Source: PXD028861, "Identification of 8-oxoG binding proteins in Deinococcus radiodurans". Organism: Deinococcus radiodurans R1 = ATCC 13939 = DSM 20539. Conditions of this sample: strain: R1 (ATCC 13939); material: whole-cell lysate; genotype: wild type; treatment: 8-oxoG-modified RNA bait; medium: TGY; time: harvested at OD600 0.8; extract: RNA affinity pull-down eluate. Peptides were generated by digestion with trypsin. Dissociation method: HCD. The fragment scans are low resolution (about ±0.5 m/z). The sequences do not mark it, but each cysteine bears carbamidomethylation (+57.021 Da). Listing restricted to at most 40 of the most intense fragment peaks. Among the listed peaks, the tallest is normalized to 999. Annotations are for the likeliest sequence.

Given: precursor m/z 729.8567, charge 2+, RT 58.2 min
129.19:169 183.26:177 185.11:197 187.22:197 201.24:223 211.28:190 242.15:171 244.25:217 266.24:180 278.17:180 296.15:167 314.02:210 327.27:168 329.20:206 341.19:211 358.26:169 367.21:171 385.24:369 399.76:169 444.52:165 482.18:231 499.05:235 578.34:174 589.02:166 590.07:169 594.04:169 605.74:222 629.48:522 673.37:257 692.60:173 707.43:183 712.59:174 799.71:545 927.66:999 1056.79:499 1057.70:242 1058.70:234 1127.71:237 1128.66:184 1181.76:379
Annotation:
629.48 y5
799.71 y7
927.66 y9
1056.79 y10
1127.71 y11
385.24 b4-H2O
1057.70 y10 isotope
1128.66 y11 isotope
Proposed peptides: {"ETTAEGAGLPELDR": "probable"}
Mods: none
Mass error: -0.7 ppm
Intensity explained: 36%
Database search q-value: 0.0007
Measured neutral mass: 1457.699 Da
Residues the ladder does not order: E1-T3, G6-A7, G8-L9, P10-R14